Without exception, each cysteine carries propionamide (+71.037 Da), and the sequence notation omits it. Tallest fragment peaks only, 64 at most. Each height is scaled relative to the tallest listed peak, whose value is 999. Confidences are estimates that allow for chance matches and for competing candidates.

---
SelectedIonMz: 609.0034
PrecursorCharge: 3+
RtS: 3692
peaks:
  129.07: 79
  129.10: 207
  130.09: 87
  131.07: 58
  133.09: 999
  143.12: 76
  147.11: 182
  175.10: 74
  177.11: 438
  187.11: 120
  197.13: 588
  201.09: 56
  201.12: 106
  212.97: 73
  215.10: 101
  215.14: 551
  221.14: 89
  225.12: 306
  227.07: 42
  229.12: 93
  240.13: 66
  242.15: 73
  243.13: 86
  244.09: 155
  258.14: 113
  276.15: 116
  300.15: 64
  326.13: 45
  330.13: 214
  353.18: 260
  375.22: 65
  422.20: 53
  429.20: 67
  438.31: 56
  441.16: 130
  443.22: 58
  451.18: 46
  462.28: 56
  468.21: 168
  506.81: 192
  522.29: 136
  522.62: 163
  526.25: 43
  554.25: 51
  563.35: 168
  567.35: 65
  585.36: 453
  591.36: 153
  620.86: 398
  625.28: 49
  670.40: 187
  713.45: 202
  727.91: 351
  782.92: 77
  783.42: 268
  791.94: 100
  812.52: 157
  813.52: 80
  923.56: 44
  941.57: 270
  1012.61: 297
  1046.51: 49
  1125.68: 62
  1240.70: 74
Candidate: ELQDVDLAEVKPLVEK (confident, 99%)
PTMs: none
Formula: C81H137N19O28
Theoretical neutral mass: 1823.9880 Da
Error: +0.2 ppm
Matched intensity: 65%
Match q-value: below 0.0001
Protein match: Protein NDRG1 (NDRG1, Q3SYX0)
Residues: 4-19
Order not shown by the fragments: E1-L2, P12-L13
Fragment annotation: y1-18 = 129.10; y1-17 = 130.09; y1 = 147.11; internal DV-28 = 187.11; internal AE = 201.09; internal DL-28 = 201.12; internal DV = 215.10; a2 = 215.14; b2-18 = 225.12; internal DL = 229.12; internal LQ = 242.15; b2 = 243.13; internal QD = 244.09; y2-18 = 258.14; y2 = 276.15; internal DLA = 300.15; internal DVD = 330.13; b3-18 = 353.18; y3 = 375.22; internal DLAE = 429.20; internal VKPL = 438.31; internal DVDL = 443.22; y8-18^2 = 462.28; b4-18 = 468.21; y9^2 = 506.81; y10^2 = 563.35; y5-18 = 567.35; y5 = 585.36; y11^2 = 620.86; y12^2 = 670.40; y6 = 713.45; y13^2 = 727.91; y14-18^2 = 782.92; y14-17^2 = 783.42; y14^2 = 791.94; y7 = 812.52; y8-18 = 923.56; y8 = 941.57; y9 = 1012.61; y10 = 1125.68; y11 = 1240.70

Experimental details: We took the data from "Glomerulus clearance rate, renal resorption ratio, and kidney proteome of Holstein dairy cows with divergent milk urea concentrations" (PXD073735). Species of origin: Bos taurus. Proteins were subjected to digestion with trypsin. Note that the instrument was Q Exactive HF.